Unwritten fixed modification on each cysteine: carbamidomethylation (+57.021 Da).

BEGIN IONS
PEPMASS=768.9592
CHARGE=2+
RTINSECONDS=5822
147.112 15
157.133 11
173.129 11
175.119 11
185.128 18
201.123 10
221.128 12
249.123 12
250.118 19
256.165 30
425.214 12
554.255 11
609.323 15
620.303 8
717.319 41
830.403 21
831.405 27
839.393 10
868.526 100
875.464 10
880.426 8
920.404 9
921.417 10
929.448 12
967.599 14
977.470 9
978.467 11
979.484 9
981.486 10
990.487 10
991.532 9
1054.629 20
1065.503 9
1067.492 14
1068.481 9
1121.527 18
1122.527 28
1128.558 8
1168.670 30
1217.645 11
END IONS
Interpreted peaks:
m/z 175.12: y1+ +R
m/z 868.53: y7+
m/z 967.60: y8+ +V
m/z 1054.63: y9+ +S
m/z 1168.67: y10+ +N
m/z 185.13: b2+ +AL
m/z 256.17: b3+ +A
m/z 157.13: a2+
Peptide matches:
#1 ALALNSVPLQLELR, 99%
Theoretical neutral mass: 1535.9035 Da
Matched intensity: 35%
Bonds covered: 7 of 13
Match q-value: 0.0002
Species: Bos taurus
Residues whose order the peaks leave open: A1-L2, P8-L13
Probable second peptide in the scan: NYQEAKDAFLGSFLYEYSR [z=3] - y3+ 425.21, y4+ 554.26, y5+ 717.32, y6+ 830.40, y7+ 977.47, y9+ 1121.53

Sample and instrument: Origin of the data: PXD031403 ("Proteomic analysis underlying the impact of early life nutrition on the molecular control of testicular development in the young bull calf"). Sampled organism(s): Bos taurus. Experimental condition: material: testes parenchyma. Proteolytic enzyme: trypsin. Instrument: Q Exactive; fragmentation: HCD.